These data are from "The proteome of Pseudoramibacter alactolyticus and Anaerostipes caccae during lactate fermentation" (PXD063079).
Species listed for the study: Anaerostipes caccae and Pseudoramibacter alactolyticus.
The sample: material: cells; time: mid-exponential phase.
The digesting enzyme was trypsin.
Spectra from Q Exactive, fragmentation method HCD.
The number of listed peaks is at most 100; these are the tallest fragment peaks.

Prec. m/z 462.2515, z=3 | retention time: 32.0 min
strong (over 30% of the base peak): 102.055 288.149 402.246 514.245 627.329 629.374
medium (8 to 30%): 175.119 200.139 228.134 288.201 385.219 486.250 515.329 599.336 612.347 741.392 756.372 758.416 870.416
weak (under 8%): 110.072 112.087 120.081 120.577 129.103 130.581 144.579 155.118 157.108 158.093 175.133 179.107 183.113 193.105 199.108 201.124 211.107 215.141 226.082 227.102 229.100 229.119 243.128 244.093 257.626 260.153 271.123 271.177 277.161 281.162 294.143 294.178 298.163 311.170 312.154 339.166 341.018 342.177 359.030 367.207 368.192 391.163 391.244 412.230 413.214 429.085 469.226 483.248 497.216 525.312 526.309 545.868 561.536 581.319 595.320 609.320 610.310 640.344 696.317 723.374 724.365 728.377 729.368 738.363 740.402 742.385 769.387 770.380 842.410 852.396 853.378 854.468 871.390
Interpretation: RMPELENINIR
Conf.: near certain
Elemental formula: C58H101N19O18S
Theoretical neutral mass: 1383.7293 Da
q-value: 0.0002
Observed mass: 1383.733 Da
Identified fragments: [(102.055, "immonium E"), (112.087, "immonium R-NH3"), (144.579, "b2++"), (157.108, "y1-H2O"), (158.093, "y1-NH3"), (175.119, "y1"), (193.105, "b3++"), (199.108, "int(PE-CO)"), (200.139, "int(NI-CO)"), (226.082, "int(EN-H2O)"), (227.102, "int(PE)"), (228.134, "int(NI)"), (229.100, "int(MP)"), (244.093, "int(EN)"), (257.626, "b4++"), (260.153, "a2"), (271.123, "b2-NH3"), (271.177, "y2-NH3"), (288.149, "b2"), (288.201, "y2"), (342.177, "int(NIN)"), (385.219, "y3-NH3"), (402.246, "y3"), (483.248, "b8-H2O++"), (486.250, "a4"), (497.216, "b4-NH3"), (514.245, "b4"), (515.329, "y4"), (599.336, "a5"), (609.320, "b5-H2O"), (612.347, "y5-NH3"), (627.329, "b5"), (629.374, "y5"), (728.377, "a6"), (738.363, "b6-H2O"), (740.402, "y6-H2O"), (741.392, "y6-NH3"), (756.372, "b6"), (758.416, "y6"), (852.396, "b7-H2O"), (854.468, "y7-NH3"), (870.416, "b7")]